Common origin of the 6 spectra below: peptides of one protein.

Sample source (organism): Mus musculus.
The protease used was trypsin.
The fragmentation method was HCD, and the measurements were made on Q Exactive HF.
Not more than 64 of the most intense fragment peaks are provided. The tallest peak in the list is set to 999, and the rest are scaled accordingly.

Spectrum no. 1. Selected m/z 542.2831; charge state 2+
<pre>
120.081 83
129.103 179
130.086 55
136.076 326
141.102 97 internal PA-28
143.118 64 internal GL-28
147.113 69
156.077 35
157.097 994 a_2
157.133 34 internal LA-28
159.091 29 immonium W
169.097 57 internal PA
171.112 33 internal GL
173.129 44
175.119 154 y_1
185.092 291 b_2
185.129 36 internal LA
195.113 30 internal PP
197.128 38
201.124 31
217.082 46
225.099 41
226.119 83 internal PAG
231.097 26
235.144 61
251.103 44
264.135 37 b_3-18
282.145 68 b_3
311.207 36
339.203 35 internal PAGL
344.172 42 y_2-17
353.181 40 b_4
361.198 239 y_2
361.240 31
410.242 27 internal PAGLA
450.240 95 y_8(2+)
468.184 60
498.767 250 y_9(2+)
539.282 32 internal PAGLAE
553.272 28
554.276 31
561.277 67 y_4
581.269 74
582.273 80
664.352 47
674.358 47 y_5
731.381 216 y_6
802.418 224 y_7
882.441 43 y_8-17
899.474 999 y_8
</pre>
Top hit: SPPAGLAEWR
Confidence: 99%
Close rivals: none

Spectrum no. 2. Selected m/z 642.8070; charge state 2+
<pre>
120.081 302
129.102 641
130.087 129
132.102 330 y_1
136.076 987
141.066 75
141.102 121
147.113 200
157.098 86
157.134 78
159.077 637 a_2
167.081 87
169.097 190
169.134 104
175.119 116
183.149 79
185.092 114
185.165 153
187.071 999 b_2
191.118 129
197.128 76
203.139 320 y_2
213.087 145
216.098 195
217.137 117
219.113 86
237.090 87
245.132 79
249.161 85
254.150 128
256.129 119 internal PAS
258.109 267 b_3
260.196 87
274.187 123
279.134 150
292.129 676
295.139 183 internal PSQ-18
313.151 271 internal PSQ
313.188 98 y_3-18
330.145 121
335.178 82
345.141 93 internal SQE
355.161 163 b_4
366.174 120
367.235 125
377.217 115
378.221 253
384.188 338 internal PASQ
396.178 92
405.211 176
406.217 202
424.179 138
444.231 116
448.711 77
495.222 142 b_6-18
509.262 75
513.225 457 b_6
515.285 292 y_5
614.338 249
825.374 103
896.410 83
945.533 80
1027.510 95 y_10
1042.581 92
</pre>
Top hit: DAAPASQEPSQAL
Confidence: 99%
Close rivals: none

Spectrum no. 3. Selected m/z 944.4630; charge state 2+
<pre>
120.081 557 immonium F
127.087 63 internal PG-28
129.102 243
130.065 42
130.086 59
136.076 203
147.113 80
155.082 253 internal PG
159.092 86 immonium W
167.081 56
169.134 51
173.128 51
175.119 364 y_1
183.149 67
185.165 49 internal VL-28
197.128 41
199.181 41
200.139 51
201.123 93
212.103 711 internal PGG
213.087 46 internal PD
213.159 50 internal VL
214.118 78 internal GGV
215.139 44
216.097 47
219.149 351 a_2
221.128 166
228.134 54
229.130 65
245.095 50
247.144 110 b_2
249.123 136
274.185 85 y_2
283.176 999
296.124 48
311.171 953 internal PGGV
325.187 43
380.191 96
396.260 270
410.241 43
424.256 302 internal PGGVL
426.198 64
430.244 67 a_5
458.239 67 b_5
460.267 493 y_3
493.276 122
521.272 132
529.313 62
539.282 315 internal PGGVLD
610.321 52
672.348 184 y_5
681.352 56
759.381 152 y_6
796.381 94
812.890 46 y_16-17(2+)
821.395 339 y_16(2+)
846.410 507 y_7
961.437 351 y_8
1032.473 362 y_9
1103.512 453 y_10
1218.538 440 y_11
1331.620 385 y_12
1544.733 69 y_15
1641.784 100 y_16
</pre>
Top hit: VFPGGVLDAADSSPDWVR
Confidence: 99%
Close rivals: none

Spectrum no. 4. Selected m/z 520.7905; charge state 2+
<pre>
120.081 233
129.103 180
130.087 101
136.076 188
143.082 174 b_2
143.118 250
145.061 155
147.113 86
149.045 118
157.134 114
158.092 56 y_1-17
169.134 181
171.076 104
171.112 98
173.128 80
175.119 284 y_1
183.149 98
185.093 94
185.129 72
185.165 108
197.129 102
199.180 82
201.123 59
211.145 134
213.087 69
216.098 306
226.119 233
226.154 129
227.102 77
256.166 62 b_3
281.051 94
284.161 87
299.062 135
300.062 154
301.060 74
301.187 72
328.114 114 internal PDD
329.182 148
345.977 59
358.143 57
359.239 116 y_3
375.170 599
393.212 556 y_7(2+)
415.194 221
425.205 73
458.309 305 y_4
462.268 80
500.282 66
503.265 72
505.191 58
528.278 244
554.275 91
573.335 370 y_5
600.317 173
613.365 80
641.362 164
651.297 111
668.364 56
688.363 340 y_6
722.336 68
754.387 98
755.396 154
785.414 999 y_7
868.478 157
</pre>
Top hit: AALPDDVALR
Confidence: 99%
Close rivals: none

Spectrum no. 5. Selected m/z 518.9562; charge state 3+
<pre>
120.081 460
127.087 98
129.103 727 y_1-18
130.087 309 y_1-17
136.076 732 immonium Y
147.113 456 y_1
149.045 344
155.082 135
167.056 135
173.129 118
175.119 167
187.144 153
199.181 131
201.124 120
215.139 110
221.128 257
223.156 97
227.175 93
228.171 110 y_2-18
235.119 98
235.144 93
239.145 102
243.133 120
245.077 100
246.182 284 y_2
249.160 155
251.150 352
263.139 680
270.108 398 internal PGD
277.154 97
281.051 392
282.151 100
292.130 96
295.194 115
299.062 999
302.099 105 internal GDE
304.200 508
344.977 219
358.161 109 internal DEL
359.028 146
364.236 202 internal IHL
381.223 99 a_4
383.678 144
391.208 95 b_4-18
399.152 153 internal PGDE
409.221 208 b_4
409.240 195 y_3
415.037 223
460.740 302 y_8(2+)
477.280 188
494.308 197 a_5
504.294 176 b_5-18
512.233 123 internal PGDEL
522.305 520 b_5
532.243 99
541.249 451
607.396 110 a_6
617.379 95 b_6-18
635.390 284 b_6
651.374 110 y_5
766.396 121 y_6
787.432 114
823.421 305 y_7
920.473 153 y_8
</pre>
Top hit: GTIHLLPGDELYVK
Confidence: 99%
Close rivals: none

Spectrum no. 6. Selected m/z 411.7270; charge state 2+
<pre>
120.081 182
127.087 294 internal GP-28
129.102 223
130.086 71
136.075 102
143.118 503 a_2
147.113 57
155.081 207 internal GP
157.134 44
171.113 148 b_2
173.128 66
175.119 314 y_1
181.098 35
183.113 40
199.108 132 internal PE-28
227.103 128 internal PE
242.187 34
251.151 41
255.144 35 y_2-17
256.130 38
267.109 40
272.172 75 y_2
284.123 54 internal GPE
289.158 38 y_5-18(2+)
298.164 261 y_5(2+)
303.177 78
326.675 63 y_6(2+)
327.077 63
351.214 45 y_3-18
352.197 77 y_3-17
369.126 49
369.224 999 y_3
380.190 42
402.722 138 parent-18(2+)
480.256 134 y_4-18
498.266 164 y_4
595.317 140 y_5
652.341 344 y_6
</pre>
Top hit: GLGPEPPR
Confidence: 99%
Close rivals: none

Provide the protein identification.
Acyl-coenzyme A diphosphatase NUDT19 (Nudt19, P11930).

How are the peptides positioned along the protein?
VFPGGVLDAADSSPDWVR (46-63), GLGPEPPR (75-82), AALPDDVALR (97-106), DAAPASQEPSQAL (126-138), SPPAGLAEWR (139-148), GTIHLLPGDELYVK (280-293).

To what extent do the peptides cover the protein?
They cover 20% of the protein, 73 of its 357 residues.